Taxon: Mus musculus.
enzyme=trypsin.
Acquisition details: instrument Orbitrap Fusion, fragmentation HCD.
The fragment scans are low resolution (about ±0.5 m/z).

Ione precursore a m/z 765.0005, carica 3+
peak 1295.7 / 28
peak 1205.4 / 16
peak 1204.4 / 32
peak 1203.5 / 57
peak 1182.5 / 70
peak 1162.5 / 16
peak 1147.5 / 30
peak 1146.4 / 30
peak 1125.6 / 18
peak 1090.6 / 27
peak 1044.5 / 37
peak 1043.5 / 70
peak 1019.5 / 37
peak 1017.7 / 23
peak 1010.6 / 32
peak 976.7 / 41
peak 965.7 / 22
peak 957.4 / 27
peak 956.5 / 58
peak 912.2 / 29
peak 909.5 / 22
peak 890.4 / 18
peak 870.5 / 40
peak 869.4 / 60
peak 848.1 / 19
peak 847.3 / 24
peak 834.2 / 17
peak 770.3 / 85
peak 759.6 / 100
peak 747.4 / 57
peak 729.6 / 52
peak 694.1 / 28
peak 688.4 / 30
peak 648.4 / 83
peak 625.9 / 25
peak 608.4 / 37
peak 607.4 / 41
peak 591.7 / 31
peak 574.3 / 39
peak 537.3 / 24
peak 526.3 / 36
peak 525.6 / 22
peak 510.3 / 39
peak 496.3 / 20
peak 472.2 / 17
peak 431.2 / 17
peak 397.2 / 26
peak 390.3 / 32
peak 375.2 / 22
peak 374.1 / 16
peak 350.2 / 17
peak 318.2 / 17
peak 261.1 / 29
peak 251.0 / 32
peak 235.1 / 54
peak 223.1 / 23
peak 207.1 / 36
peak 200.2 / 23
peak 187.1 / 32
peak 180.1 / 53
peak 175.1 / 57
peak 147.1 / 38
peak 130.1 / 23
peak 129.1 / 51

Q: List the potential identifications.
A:
  LM(ox)GIKSEDEAGCSSVDEESYK, probability 0.99

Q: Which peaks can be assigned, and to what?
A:
mz,ion
129.1,y1-H2O
147.1,y1
261.1,b2
318.2,b3
397.2,y3
431.2,b4
510.3,b9²⁺
526.3,y4
625.9,b12²⁺
770.3,y6
869.4,y7
870.5,y7+i
890.4,b8
956.5,y8
957.4,y8+i
1019.5,b9
1043.5,y9
1044.5,y9+i
1090.6,y20²⁺ or b10
1146.4,y10
1203.5,y11
1204.4,y11+i

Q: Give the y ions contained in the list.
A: y1, y3, y4, y6, y7, y8, y9, y10 and y11.